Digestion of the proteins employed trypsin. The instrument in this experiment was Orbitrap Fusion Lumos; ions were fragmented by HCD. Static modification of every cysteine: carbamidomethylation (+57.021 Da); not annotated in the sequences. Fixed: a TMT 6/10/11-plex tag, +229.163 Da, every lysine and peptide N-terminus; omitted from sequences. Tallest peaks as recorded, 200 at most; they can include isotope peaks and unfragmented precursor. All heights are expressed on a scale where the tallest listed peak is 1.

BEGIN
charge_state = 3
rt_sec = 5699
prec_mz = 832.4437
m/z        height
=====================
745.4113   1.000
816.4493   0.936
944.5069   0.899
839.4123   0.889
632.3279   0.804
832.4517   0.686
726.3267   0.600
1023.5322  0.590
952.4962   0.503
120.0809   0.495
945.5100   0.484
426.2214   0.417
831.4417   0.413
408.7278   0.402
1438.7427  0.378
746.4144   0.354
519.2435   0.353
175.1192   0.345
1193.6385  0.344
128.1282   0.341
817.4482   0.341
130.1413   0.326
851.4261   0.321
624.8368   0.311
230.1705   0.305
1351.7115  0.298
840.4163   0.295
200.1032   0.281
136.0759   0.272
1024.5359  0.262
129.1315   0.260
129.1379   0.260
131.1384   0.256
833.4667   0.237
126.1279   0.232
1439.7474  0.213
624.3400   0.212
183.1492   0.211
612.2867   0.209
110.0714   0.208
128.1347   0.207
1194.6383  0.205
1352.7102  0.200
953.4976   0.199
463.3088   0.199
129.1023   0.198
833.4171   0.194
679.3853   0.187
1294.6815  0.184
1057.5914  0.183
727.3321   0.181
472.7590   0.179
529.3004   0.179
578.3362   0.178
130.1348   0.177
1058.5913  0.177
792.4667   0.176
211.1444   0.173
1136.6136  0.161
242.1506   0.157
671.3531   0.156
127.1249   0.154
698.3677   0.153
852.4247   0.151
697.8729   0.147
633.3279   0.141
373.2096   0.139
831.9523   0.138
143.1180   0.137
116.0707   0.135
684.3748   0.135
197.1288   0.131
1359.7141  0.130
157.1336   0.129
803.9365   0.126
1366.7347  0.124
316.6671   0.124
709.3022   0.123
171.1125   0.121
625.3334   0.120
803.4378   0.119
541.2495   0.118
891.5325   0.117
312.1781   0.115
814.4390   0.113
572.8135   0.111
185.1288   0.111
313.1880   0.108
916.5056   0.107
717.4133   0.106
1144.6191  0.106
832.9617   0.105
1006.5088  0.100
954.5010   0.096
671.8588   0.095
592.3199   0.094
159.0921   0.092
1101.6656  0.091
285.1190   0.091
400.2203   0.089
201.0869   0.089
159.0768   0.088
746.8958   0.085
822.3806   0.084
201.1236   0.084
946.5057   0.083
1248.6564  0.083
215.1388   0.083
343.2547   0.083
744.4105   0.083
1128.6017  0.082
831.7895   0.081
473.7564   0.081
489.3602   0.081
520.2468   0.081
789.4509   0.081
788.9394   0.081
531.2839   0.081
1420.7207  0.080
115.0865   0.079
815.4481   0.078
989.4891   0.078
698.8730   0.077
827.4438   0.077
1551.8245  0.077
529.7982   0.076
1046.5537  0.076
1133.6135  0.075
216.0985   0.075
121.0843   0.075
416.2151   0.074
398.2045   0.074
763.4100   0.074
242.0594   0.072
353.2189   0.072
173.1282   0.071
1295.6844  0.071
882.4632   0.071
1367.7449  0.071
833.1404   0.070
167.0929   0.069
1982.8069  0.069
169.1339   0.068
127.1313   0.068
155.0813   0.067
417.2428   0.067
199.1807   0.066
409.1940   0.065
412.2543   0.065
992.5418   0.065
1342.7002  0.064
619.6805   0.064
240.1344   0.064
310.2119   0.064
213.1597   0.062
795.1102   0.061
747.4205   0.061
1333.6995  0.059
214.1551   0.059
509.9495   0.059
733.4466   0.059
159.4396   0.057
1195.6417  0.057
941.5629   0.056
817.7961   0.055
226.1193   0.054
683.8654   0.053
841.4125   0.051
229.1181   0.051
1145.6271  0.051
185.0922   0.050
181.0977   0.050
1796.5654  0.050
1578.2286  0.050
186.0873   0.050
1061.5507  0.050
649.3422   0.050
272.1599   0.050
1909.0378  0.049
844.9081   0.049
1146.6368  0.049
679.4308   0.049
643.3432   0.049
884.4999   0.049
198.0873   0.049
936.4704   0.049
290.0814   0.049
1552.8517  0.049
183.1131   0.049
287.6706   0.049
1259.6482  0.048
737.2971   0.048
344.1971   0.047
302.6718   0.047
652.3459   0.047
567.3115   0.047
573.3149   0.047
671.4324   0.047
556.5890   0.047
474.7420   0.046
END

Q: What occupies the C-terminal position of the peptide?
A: Arginine, i.e. R.

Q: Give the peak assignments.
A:
175.1192: y(1) +R
312.1781: y(2) +H
426.2214: y(3) +N
541.2495: y(4) +D
612.2867: y(5) +A
726.3267: y(6) +N
839.4123: y(7) +L
952.4962: y(8) +I
1023.5322: y(9) +A
1136.6136: y(10) +L
1193.6385: y(11) +G
1294.6815: y(12) +T
1351.7115: y(13) +G
1438.7427: y(14) +S
1551.8245: y(15) +L
519.2435: b(2) +CE
632.3279: b(3) +L
745.4113: b(4) +L
816.4493: b(5) +A
944.5069: b(6) +Q
1057.5914: b(7) +L
1144.6191: b(8) +S
1359.7141: b(11) +GTG
409.1940: y(3)-NH3
709.3022: y(6)-NH3
822.3806: y(7)-NH3
1006.5088: y(9)-NH3
1333.6995: y(13)-H2O
1420.7207: y(14)-H2O
717.4133: a(4)
916.5056: a(6)
832.4517: parent+++
143.1180: internal-GL-CO
157.1336: internal-LA-CO
159.0768: internal-GT
171.1125: internal-GL
173.1282: internal-LS-CO
183.1131: internal-LS-H2O
185.1288: internal-LA
186.0873: internal-NA
198.0873: internal-GTG-H2O
200.1032: internal-AQ
201.1236: internal-LS
214.1551: internal-QL-CO
216.0985: internal-GTG
242.1506: internal-QL
272.1599: internal-TGL
313.1880: internal-LAQ
400.2203: internal-AQLS
412.2543: internal-AILN
110.0714: immonium H
230.1705: cleaved tag
126.1279: reporter ion
127.1249: reporter ion
127.1313: reporter ion
128.1282: reporter ion
128.1347: reporter ion
129.1315: reporter ion
129.1379: reporter ion
130.1348: reporter ion
130.1413: reporter ion
131.1384: reporter ion
520.2468: b(2) 13C
633.3279: b(3) 13C
727.3321: y(6) 13C
746.4144: b(4) 13C
747.4205: b(4) 13C2
817.4482: b(5) 13C
840.4163: y(7) 13C
841.4125: y(7) 13C2
945.5100: b(6) 13C
946.5057: b(6) 13C2
953.4976: y(8) 13C
954.5010: y(8) 13C2
1024.5359: y(9) 13C
1058.5913: b(7) 13C
1145.6271: b(8) 13C
1146.6368: b(8) 13C2
1194.6383: y(11) 13C
1195.6417: y(11) 13C2
1295.6844: y(12) 13C
1352.7102: y(13) 13C
1439.7474: y(14) 13C
1552.8517: y(15) 13C

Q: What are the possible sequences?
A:
1. CELLAQLSGTGLAILNADNHR, 99%

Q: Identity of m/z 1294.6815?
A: The peak at m/z 1294.6815 is the ion y(12), which here means the last 12 residues (TGLAILNADNHR), charge 1+.

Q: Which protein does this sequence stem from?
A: UDP-N-acetylmuramoyl-tripeptide--D-alanyl-D-alanine ligase (murF, Q31M48), residues 214 to 234; number of other genes with the same peptide: 2.